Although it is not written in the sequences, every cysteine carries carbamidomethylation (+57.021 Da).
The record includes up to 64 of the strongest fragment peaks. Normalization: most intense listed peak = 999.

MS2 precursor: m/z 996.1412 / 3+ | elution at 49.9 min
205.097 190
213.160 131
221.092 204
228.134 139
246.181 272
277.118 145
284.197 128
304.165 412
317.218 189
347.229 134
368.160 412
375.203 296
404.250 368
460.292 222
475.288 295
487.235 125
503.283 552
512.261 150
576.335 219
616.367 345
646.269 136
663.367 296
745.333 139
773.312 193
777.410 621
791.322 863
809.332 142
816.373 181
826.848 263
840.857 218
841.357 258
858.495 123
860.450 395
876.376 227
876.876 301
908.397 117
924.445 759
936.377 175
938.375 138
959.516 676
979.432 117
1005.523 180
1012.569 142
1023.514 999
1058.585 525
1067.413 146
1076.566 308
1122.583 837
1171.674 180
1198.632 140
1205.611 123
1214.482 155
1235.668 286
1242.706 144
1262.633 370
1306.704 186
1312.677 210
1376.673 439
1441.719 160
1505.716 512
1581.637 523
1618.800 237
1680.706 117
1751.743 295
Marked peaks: 1023.514 [y10+], 791.322 [b13++], 1122.583 [y11+], 924.445 [y9+], 959.516 [y10-CH4SO+], 777.410 [y8+], 1058.585 [y11-CH4SO+], 1581.637 [b13+], 368.160 [b3+], 860.450 [y9-CH4SO+], 404.250 [y4+], 876.876 [b15++ 13C], 663.367 [y7+], 475.288 [y5+], 1751.743 [b15+], 1235.668 [y12+], 246.181 [y2+], 841.357 [b14++ 13C], 876.376 [b15++], 576.335 [y6+], 840.857 [b14++], 221.092 [b2+], 773.312 [b6+], 205.097 [int(GF)], 1306.704 [y13+], 1171.674 [y12-CH4SO+], 936.377 [b7+], 512.261 [y10++], 277.118 [int(FE)], 1242.706 [y13-CH4SO+], 347.229 [y3+], 213.160 [int(IV)], 284.197 [int(VAI)], 1680.706 [b14+]
Candidates:
#1 YGFFEEYKTDDADVAIVVM[Oxidation]NSTAGTVK: 99%
Mods: oxidation on M19 | Theoretical neutral mass: 2985.3954 Da | Bond coverage: 17 of 26 | From protein: Pyruvate flavodoxin/ferredoxin oxidoreductase domain protein (Cthe_2392, A3DI15) | Protein positions: 251-277 | Taxon: Acetivibrio thermocellus | Residues the ladder does not order: Y1-G2, F4-E6, K8-D13, V26-K27

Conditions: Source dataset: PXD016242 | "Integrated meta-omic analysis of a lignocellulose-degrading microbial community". Experimental condition: organism: SEM1b microbial consortium (Ruminiclostridium thermocellum, Coprothermobacter proteolyticus, Methanothermobacter thermautotrophicus and others); material: cells from culture; medium: spruce cellulose medium; time: 23 h. Proteins were digested with trypsin. Spectra were acquired by HCD fragmentation; the instrument was Q Exactive.